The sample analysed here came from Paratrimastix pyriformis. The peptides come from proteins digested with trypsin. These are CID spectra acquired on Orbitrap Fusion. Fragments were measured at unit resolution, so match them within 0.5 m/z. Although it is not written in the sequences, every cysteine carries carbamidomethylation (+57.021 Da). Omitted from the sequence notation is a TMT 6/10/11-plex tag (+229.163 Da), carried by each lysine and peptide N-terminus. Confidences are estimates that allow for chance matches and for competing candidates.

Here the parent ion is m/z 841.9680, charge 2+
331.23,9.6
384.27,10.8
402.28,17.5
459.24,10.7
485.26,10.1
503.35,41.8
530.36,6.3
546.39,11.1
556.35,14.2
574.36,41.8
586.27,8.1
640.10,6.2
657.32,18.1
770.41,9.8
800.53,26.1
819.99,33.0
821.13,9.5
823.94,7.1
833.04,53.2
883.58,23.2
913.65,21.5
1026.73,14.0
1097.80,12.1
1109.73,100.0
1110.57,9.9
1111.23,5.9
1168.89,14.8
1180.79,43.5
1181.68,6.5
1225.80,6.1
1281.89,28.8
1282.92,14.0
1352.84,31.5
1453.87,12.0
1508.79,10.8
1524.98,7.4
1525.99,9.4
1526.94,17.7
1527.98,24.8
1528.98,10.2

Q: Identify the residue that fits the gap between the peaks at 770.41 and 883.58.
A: Between the peaks lies a gap of 113.17, matching leucine or isoleucine (L/I), for which the residue mass is 113.08.

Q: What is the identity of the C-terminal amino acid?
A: That is arginine (R).

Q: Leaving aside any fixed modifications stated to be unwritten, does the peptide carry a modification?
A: No modifications to list.

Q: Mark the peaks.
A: 586.27 y6, 657.32 y7, 770.41 y8, 883.58 y9, 1109.73 y11, 1180.79 y12, 1281.89 y13, 1352.84 y14, 331.23 b1, 402.28 b2, 503.35 b3, 574.36 b4, 800.53 b6, 913.65 b7, 1026.73 b8, 1097.80 b9, 1168.89 b10, 1225.80 b11, 1508.79 b14, 485.26 b3-18, 556.35 b4-18, 384.27 b2-18 or y3-17, 546.39 a4 or y11-18^2, 833.04 precursor-18^2, 1110.57 y11 13C, 1181.68 y12 13C

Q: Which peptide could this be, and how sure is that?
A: TATAPELIAAGGPER (confidence 99%)

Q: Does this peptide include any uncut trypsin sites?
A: No missed sites.